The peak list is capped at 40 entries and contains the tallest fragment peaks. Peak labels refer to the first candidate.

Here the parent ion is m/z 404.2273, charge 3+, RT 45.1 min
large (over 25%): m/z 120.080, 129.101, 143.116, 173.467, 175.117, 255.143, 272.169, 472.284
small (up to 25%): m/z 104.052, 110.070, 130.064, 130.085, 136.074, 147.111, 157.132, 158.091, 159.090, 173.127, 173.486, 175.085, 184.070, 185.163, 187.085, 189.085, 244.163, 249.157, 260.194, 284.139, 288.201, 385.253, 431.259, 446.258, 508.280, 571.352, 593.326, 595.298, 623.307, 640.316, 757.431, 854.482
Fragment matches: 158.091 (y1-NH3); 159.090 (imm. W); 175.117 (y1); 255.143 (y2-NH3); 272.169 (y2); 284.139 (int(PW)); 385.253 (y3); 472.284 (y4); 571.352 (y5); 640.316 (b5); 757.431 (y6); 854.482 (y7)
Sequence: [Carbamidomethyl]-GNKPWVSLPR
Match confidence: 70%
Competing matches: another sequence or form 30%

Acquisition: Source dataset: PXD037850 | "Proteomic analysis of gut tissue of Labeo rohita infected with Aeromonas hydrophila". organism=Labeo rohita. The sample: material: intestine tissue; treatment: vehicle (PBS injection); time: 48 hours post infection. Protease for the digest: trypsin. Setup: Orbitrap Fusion, HCD.